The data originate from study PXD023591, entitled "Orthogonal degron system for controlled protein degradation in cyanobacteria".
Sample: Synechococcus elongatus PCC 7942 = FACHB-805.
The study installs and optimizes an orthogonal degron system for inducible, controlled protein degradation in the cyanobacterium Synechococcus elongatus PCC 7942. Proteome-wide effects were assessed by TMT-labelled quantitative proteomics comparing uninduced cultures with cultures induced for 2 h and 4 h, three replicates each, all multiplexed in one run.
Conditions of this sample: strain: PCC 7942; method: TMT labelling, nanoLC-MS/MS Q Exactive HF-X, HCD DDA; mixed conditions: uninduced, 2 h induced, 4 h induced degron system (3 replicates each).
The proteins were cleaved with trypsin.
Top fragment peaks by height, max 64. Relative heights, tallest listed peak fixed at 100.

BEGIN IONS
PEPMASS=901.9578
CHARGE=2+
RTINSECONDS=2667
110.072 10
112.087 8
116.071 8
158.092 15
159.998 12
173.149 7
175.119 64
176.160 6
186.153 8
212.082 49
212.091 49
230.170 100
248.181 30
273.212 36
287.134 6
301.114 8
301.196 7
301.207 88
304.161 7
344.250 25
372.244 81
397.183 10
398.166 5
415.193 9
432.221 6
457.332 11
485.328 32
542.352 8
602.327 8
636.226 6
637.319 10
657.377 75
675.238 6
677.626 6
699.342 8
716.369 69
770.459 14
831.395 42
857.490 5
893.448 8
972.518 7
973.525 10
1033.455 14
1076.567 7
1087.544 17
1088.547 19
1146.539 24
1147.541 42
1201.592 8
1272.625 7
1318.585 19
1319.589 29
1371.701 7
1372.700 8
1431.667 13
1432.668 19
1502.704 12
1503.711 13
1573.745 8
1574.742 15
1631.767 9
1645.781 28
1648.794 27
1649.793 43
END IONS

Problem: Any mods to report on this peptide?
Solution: Yes, record a TMT 6/10/11-plex tag on the N-terminus.

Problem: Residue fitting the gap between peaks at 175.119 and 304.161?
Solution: The gap amounts to 129.042; the matching residue is glutamate (E) at residue mass 129.043.

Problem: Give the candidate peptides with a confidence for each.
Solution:
1) (tmt)-AAIGDISDDNAVQER (confidence 99%)

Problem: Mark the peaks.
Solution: 112.087 (imm. R-17); 158.092 (y1-17); 175.119 (y1); 230.170 (cleaved tag); 273.212 (a1); 287.134 (y2-17); 301.114 (int DNA); 301.207 (b1); 304.161 (y2); 344.250 (a2); 372.244 (b2); 415.193 (y3-17); 432.221 (y3); 457.332 (a3); 485.328 (b3); 542.352 (b4); 602.327 (y5); 657.377 (b5); 699.342 (y6-17); 716.369 (y6); 770.459 (b6); 831.395 (y7); 857.490 (b7); 893.448 (parent-17(2+)); 972.518 (b8); 1033.455 (y9); 1087.544 (b9); 1088.547 (b9 isotope); 1146.539 (y10); 1201.592 (b10); 1272.625 (b11); 1318.585 (y12); 1319.589 (y12 isotope); 1371.701 (b12); 1372.700 (b12 isotope); 1431.667 (y13); 1432.668 (y13 isotope); 1502.704 (y14); 1503.711 (y14 isotope)